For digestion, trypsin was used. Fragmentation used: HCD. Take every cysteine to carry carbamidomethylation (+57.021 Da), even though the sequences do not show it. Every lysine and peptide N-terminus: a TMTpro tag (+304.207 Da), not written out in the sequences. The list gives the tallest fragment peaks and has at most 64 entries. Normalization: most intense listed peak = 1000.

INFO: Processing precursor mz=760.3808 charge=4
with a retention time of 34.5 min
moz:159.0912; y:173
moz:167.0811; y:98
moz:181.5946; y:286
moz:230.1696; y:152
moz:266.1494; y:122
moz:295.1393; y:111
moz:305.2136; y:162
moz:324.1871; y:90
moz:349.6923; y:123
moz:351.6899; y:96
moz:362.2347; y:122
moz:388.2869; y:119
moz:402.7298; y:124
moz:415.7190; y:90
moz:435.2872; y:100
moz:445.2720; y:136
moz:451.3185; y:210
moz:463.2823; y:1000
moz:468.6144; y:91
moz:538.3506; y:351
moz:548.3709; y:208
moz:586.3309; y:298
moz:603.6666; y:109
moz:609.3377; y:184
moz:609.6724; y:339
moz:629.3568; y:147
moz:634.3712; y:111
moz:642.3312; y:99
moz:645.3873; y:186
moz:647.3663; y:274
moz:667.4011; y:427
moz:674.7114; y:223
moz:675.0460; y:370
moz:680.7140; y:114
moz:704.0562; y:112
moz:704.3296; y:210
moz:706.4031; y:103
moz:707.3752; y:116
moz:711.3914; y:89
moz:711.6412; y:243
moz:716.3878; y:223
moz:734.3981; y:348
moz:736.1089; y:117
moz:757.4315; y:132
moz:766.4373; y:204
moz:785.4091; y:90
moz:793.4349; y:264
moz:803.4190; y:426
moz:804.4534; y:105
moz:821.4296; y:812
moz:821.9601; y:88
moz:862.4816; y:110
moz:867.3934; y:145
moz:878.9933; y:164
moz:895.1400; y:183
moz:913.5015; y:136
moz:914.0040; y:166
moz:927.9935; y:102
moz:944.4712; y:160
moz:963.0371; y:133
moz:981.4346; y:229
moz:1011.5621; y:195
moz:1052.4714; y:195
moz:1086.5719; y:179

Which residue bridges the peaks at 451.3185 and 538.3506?
Observed difference: 87.0321. Matching residue: serine (S). Residue mass: 87.0320.

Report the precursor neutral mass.
In daltons, 3037.494, from (m/z − 1.00728) × 4.

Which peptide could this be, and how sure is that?
GTPSSSPVS(+79.97)PQES(+79.97)PKHESK [98%]

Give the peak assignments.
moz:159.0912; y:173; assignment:?
moz:167.0811; y:98; assignment:?
moz:181.5946; y:286; assignment:?
moz:230.1696; y:152; assignment:?
moz:266.1494; y:122; assignment:?
moz:295.1393; y:111; assignment:?
moz:305.2136; y:162; assignment:intact tag
moz:324.1871; y:90; assignment:?
moz:349.6923; y:123; assignment:?
moz:351.6899; y:96; assignment:?
moz:362.2347; y:122; assignment:b1
moz:388.2869; y:119; assignment:?
moz:402.7298; y:124; assignment:y4++
moz:415.7190; y:90; assignment:?
moz:435.2872; y:100; assignment:a2
moz:445.2720; y:136; assignment:y6+++
moz:451.3185; y:210; assignment:y1
moz:463.2823; y:1000; assignment:b2
moz:468.6144; y:91; assignment:?
moz:538.3506; y:351; assignment:y2
moz:548.3709; y:208; assignment:?
moz:586.3309; y:298; assignment:?
moz:603.6666; y:109; assignment:?
moz:609.3377; y:184; assignment:?
moz:609.6724; y:339; assignment:?
moz:629.3568; y:147; assignment:b4-H2O
moz:634.3712; y:111; assignment:?
moz:642.3312; y:99; assignment:?
moz:645.3873; y:186; assignment:?
moz:647.3663; y:274; assignment:b4
moz:667.4011; y:427; assignment:?
moz:674.7114; y:223; assignment:?
moz:675.0460; y:370; assignment:?
moz:680.7140; y:114; assignment:?
moz:704.0562; y:112; assignment:?
moz:704.3296; y:210; assignment:?
moz:706.4031; y:103; assignment:a5
moz:707.3752; y:116; assignment:?
moz:711.3914; y:89; assignment:?
moz:711.6412; y:243; assignment:?
moz:716.3878; y:223; assignment:b5-H2O
moz:734.3981; y:348; assignment:b5
moz:736.1089; y:117; assignment:?
moz:757.4315; y:132; assignment:?
moz:766.4373; y:204; assignment:y8-H3PO4++
moz:785.4091; y:90; assignment:?
moz:793.4349; y:264; assignment:a6
moz:803.4190; y:426; assignment:b6-H2O
moz:804.4534; y:105; assignment:y4
moz:821.4296; y:812; assignment:b6
moz:821.9601; y:88; assignment:?
moz:862.4816; y:110; assignment:?
moz:867.3934; y:145; assignment:?
moz:878.9933; y:164; assignment:y10-H3PO4++
moz:895.1400; y:183; assignment:?
moz:913.5015; y:136; assignment:?
moz:914.0040; y:166; assignment:?
moz:927.9935; y:102; assignment:?
moz:944.4712; y:160; assignment:?
moz:963.0371; y:133; assignment:?
moz:981.4346; y:229; assignment:?
moz:1011.5621; y:195; assignment:?
moz:1052.4714; y:195; assignment:?
moz:1086.5719; y:179; assignment:b9-H3PO4

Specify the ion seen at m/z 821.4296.
Peak at m/z 821.4296, assigned b6: the first 6 residues (GTPSSS), charge 1+.